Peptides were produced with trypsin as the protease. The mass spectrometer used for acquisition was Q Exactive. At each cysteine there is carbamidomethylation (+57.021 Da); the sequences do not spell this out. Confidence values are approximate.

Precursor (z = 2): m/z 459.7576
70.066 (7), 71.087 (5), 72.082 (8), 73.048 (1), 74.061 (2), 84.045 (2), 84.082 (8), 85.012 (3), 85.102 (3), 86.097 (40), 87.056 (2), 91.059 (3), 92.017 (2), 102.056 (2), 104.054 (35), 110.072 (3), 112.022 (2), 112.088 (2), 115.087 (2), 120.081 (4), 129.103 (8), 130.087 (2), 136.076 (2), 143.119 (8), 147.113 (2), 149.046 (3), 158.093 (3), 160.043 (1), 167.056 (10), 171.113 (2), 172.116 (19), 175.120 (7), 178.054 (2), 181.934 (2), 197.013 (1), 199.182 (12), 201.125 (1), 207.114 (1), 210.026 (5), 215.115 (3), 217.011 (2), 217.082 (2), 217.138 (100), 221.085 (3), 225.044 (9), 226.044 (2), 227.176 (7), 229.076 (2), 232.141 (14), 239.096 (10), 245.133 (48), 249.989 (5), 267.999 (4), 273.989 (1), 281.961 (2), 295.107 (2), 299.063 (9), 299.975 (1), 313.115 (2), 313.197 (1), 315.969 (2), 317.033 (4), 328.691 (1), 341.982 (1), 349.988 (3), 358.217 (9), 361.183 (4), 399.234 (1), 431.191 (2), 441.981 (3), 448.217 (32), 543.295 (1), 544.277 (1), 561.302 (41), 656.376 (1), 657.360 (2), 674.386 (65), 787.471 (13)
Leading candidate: MILLSEGR
Conf.: uncertain
Lower-ranked matches: MLLLSEGR [uncertain]
I/L variants: identical fragment masses.
Measured neutral mass: 917.501 Da
Peak identities under the best match:
m/z 217.138: a(2)
m/z 674.386: y(6)
m/z 245.133: b(2)
m/z 561.302: y(5)
m/z 86.097: L/I immonium
m/z 104.054: M immonium
m/z 448.217: y(4)
m/z 232.141: y(2)
m/z 787.471: y(7)
m/z 199.182: internal IL-CO
m/z 358.217: b(3)
m/z 227.176: internal IL
m/z 175.120: y(1)
m/z 361.183: y(3)
m/z 215.115: y(2)-NH3
m/z 158.093: y(1)-NH3
m/z 431.191: y(4)-NH3
m/z 102.056: E immonium
m/z 84.045: E-H2O immonium
m/z 112.088: R-NH3 immonium
m/z 217.082: internal SE
m/z 657.360: y(6)-NH3
m/z 544.277: y(5)-NH3
m/z 201.125: internal LS
m/z 656.376: y(6)-H2O
m/z 543.295: y(5)-H2O
m/z 328.691: y(6)-H2O²⁺